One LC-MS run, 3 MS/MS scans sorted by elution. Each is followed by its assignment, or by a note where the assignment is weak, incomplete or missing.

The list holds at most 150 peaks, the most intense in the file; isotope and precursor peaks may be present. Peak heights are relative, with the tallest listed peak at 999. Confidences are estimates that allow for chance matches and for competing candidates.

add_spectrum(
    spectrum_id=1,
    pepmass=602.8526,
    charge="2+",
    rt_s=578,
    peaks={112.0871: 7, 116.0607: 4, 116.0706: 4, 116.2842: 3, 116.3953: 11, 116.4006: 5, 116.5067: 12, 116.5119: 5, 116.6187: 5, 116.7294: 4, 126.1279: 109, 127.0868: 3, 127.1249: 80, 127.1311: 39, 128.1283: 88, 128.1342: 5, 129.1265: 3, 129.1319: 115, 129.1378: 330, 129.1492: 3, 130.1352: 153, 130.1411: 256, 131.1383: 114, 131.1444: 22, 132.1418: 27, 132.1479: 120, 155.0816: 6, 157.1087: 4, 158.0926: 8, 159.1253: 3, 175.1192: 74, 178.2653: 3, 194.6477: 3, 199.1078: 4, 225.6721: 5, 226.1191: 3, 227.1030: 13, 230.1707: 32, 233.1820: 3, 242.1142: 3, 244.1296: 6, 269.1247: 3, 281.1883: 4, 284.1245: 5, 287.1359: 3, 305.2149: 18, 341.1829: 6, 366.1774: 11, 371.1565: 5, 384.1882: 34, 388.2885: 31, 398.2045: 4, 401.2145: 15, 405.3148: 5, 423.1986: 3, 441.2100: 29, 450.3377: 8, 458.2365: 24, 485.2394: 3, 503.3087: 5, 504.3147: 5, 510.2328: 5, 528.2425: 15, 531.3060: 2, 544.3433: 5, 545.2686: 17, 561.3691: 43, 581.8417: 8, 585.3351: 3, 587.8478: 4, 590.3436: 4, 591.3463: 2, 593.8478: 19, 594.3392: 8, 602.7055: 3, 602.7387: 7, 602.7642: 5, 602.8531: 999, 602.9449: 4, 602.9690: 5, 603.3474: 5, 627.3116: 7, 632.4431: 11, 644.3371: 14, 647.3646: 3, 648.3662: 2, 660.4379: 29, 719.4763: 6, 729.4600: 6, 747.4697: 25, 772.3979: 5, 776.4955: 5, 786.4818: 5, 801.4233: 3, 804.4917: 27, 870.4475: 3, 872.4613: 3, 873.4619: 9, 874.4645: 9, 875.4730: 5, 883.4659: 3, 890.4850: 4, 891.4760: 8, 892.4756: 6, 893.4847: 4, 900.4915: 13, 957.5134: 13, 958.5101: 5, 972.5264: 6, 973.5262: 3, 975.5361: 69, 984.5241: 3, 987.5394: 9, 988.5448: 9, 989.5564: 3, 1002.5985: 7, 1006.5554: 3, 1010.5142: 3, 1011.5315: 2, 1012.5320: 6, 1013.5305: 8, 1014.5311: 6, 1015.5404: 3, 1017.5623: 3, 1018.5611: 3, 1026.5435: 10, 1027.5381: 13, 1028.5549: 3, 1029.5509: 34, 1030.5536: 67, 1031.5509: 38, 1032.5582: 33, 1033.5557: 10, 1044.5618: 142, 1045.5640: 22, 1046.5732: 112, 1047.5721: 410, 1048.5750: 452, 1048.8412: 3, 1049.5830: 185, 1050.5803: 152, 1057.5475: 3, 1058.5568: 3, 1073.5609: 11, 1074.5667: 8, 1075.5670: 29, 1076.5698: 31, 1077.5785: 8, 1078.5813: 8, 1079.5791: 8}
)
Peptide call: K(+304.21)QVSGPER [tentative, 50%]; or (+304.21)-KQVSGPER [tentative, 40%]
These differ only in where the modification sits.
Precursor neutral mass: 1203.691 Da
Assignments (first sequence): 112.0871 [Imm-R-NH3]; 126.1279 [reporter]; 127.1249 [reporter]; 127.1311 [reporter]; 128.1283 [reporter]; 128.1342 [reporter]; 129.1265 [reporter]; 129.1319 [reporter]; 129.1378 [reporter]; 130.1352 [reporter]; 130.1411 [reporter]; 131.1383 [reporter]; 131.1444 [reporter]; 132.1418 [reporter]; 132.1479 [reporter]; 157.1087 [y1-H2O]; 158.0926 [y1-NH3]; 175.1192 [y1]; 287.1359 [y2-NH3]; 305.2149 [cleaved tag]; 384.1882 [y3-NH3]; 401.2145 [y3]; 405.3148 [a1]; 441.2100 [y4-NH3]; 458.2365 [y4]; 528.2425 [y5-NH3]; 544.3433 [b2-NH3]; 545.2686 [y5]; 561.3691 [b2]; 593.8478 [precursor-H2O²⁺]; 594.3392 [precursor-NH3²⁺]; 602.8531 [precursor²⁺]; 627.3116 [y6-NH3]; 632.4431 [a3]; 644.3371 [y6]; 660.4379 [b3]; 719.4763 [a4]; 729.4600 [b4-H2O]; 747.4697 [b4]; 772.3979 [y7]; 776.4955 [a5]; 786.4818 [b5-H2O]; 804.4917 [b5]

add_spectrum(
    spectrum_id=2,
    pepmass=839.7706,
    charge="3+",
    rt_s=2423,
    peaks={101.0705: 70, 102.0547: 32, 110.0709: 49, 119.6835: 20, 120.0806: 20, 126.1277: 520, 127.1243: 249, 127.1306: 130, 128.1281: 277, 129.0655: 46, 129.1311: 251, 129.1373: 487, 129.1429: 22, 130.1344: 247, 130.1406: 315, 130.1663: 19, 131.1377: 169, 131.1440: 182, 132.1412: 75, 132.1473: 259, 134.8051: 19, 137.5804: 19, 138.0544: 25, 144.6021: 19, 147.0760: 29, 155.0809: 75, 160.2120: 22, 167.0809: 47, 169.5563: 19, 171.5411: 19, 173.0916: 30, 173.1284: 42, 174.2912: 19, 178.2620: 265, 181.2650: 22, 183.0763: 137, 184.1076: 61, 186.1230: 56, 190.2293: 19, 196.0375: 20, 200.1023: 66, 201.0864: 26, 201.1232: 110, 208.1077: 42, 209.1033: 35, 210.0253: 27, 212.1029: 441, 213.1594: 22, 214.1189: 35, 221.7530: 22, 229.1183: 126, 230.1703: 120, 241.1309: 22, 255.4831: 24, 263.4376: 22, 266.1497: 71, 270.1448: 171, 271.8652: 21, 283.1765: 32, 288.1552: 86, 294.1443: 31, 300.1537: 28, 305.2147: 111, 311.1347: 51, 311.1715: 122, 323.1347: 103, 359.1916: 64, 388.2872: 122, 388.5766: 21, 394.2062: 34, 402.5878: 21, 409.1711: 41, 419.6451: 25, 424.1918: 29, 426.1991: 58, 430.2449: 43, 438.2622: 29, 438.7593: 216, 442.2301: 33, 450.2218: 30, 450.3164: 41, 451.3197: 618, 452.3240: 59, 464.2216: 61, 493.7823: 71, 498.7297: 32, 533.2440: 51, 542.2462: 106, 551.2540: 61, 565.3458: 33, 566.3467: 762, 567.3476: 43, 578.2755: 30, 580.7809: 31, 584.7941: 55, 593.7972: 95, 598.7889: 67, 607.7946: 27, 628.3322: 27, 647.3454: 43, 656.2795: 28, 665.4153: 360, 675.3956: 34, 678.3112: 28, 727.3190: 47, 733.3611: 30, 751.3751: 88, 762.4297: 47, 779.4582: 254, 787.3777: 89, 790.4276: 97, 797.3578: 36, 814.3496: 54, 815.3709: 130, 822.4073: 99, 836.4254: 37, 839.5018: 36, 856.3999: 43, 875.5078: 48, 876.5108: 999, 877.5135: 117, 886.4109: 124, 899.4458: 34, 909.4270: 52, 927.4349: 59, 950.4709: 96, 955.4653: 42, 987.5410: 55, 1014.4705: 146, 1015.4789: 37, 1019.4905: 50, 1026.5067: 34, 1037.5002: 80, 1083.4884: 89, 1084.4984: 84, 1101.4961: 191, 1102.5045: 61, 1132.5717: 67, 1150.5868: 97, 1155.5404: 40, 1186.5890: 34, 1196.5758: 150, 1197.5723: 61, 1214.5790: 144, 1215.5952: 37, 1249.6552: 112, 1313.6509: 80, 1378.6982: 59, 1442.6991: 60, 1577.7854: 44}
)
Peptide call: SSLATM(+15.99)AHAQSLVEAQPNVDK(+304.21) [good, 95%]
Calculated mass: 2516.2865 Da; Precursor neutral mass: 2516.290 Da
Assignments: 101.0705 [Imm-Q]; 102.0547 [Imm-E]; 110.0709 [Imm-H]; 126.1277 [reporter]; 127.1243 [reporter]; 127.1306 [reporter]; 128.1281 [reporter]; 129.1311 [reporter]; 129.1373 [reporter]; 129.1429 [reporter]; 130.1344 [reporter]; 130.1406 [reporter]; 131.1377 [reporter]; 131.1440 [reporter]; 132.1412 [reporter]; 132.1473 [reporter]; 147.0760 [a2]; 155.0809 [internal-AT-H2O]; 173.0916 [internal-AT]; 173.1284 [internal-SL-CO]; 183.0763 [internal-EA-H2O]; 184.1076 [internal-PN-CO]; 186.1230 [internal-NV-CO]; 200.1023 [internal-AQ]; 201.0864 [internal-EA]; 201.1232 [internal-SL]; 209.1033 [internal-AH]; 212.1029 [internal-PN]; 213.1594 [internal-LV]; 214.1189 [internal-NV]; 229.1183 [internal-VE]; 270.1448 [b3-H2O]; 288.1552 [b3]; 300.1537 [internal-VEA]; 305.2147 [cleaved tag]; 311.1715 [internal-PNV]; 359.1916 [b4]; 424.1918 [internal-HAQS]; 426.1991 [internal-EAQP]; 430.2449 [y5-NH3²⁺]; 438.7593 [y5²⁺]; 442.2301 [b5-H2O]; 451.3197 [y1]; 452.3240 [y1 13C]; 493.7823 [y6-H2O²⁺]; 498.7297 [b10-H2O²⁺]; 542.2462 [b11-H2O²⁺]; 551.2540 [b11²⁺]; 566.3467 [y2]; 567.3476 [y2 13C]; 598.7889 [b12-H2O²⁺]; 607.7946 [b12²⁺]; 665.4153 [y3]; 678.3112 [b7]; 751.3751 [b8-CH4SO]; 762.4297 [y4-NH3]; 779.4582 [y4]; 787.3777 [a8]; 797.3578 [b8-H2O]; 815.3709 [b8]; 822.4073 [b9-CH4SO]; 876.5108 [y5]; 877.5135 [y5 13C]; 886.4109 [b9]; 950.4709 [b10-CH4SO]; 987.5410 [y6-NH3]; 1014.4705 [b10]; 1015.4789 [b10 13C]; 1037.5002 [b11-CH4SO]; 1083.4884 [b11-H2O]; 1084.4984 [b11-H2O 13C]; 1101.4961 [b11]; 1102.5045 [b11 13C]; 1150.5868 [b12-CH4SO]; 1186.5890 [a12]; 1196.5758 [b12-H2O]; 1197.5723 [b12-H2O 13C]; 1214.5790 [b12]; 1249.6552 [b13-CH4SO]; 1313.6509 [b13]; 1378.6982 [b14-CH4SO]; 1442.6991 [b14]; 1577.7854 [b16-CH4SO]

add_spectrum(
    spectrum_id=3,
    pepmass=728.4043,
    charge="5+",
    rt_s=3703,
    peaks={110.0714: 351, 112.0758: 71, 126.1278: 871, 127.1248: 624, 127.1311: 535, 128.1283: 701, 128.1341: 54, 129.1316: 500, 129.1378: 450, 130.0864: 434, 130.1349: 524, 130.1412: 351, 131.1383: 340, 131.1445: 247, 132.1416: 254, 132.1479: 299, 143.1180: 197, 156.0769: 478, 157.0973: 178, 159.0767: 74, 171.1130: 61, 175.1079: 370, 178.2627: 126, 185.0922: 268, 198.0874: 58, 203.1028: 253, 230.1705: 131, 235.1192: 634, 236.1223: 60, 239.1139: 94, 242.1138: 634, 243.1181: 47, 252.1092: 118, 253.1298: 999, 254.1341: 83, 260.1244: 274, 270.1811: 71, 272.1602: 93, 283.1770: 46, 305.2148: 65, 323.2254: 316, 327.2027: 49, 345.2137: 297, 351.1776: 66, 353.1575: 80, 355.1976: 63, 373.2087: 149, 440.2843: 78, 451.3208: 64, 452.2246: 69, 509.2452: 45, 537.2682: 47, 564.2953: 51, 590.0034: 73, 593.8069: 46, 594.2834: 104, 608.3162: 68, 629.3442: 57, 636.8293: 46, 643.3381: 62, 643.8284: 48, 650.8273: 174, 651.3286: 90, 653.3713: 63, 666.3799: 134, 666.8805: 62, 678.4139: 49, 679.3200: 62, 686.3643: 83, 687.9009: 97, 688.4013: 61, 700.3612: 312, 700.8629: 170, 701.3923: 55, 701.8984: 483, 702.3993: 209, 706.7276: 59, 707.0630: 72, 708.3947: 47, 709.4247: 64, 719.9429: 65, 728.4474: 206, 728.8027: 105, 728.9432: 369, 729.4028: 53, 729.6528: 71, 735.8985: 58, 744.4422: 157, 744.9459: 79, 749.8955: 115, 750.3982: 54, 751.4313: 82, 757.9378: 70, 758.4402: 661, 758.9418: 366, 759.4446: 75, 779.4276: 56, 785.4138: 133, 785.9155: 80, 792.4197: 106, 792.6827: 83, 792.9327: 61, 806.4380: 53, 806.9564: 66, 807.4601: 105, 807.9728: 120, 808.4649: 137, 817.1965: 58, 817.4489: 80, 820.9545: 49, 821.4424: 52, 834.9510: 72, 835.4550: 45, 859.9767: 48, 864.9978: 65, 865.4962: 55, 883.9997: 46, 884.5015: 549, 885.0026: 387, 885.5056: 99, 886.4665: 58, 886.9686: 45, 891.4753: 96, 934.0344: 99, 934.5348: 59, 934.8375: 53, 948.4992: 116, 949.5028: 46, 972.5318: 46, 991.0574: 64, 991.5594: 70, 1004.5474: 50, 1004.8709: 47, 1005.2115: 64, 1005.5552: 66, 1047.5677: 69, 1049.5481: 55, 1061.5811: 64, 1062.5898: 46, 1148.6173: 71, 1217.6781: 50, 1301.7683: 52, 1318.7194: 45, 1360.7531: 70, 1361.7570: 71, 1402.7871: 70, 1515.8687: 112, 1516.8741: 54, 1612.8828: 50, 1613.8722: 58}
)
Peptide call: unassigned
Precursor neutral mass: 3636.985 Da

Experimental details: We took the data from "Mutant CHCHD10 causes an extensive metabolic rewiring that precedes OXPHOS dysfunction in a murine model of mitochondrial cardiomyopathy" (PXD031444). Source species: Mus musculus. The sample: material: heart. The protease here was trypsin. The peptide ions were fragmented by HCD; the mass spectrometer was Orbitrap Fusion Lumos.